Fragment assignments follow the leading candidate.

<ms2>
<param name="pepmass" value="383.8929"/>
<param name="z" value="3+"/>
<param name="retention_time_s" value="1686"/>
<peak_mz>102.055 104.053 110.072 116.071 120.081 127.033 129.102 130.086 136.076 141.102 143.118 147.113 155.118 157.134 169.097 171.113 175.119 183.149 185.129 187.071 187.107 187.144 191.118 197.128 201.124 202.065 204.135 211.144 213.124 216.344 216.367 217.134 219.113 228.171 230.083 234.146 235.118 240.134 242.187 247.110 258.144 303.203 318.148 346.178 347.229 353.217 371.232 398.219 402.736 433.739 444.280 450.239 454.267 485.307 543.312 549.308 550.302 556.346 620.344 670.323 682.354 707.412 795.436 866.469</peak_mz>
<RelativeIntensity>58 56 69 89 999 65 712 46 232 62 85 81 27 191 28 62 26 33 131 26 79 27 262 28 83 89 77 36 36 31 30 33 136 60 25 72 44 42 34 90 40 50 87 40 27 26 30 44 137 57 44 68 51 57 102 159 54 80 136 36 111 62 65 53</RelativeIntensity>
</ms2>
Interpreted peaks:
y1	175.12
y5	682.35
y6	795.44
y6++	398.22
y7	866.47
y7++	433.74
b2	171.11
a2	143.12
imm. E	102.06
imm. Y	136.08
Top candidate: VALALSEKYR - good, 90%
Mods: none
Elemental formula: C52H88N14O15
Calculated monoisotopic mass: 1148.6554 Da
Mass error: +1.3 ppm
Intensity explained: 13%
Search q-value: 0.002
From protein: Hemoglobin alpha-A chain (Q2KKV0)
Observed mass: 1148.657 Da

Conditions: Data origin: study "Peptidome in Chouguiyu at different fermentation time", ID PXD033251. The specimen is from Siniperca chuatsi. The sample: material: fermented fish (Chouguiyu); treatment: spontaneous fermentation; time: 8 days fermentation; extract: peptide extract (0.01 M HCl, ethanol deproteinised). Sample preparation did not include digestion with a protease. Tandem mass spectra were obtained on Q Exactive HF by means of HCD fragmentation.